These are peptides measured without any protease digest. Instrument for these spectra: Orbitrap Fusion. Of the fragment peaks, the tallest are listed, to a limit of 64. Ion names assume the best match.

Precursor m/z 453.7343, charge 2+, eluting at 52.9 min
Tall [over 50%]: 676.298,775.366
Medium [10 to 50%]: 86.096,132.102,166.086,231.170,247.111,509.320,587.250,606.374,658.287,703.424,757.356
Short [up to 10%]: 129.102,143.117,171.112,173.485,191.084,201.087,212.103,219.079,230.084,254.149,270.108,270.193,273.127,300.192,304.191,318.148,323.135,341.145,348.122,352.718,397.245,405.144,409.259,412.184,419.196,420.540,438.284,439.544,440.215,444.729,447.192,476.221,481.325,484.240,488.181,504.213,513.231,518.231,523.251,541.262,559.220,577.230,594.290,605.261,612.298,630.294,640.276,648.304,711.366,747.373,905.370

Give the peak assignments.
y1 at 132.102, y2 at 231.170, b2 at 247.111, b3 at 318.148, b4 at 447.192, b5 at 504.213, b6 at 605.261, b7 at 676.298, b8 at 775.366, b3-CH4SO at 254.149, b5-CH4SO at 440.215, b6-CH4SO at 541.262, b6-H2O at 587.250, b7-CH4SO at 612.298, b7-H2O at 658.287, b8-CH4SO at 711.366, b8-H2O at 757.356, a4 at 419.196, a5 at 476.221, a7 at 648.304, a8 at 747.373, parent-H2O^2 at 444.729, int AV-CO at 143.117, int AV at 171.112, int M[Oxidation]A-CO at 191.084, int AE at 201.087, int M[Oxidation]A at 219.079, int M[Oxidation]AE at 348.122, int M[Oxidation]AEG at 405.144, imm. L/I at 86.096

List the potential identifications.
VM[Oxidation]AEGTAVL
Chance of being right: 99%
Next best: nothing close

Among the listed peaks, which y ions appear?
y1 and y2.

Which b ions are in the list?
b2, b3, b4, b5, b6, b7 and b8.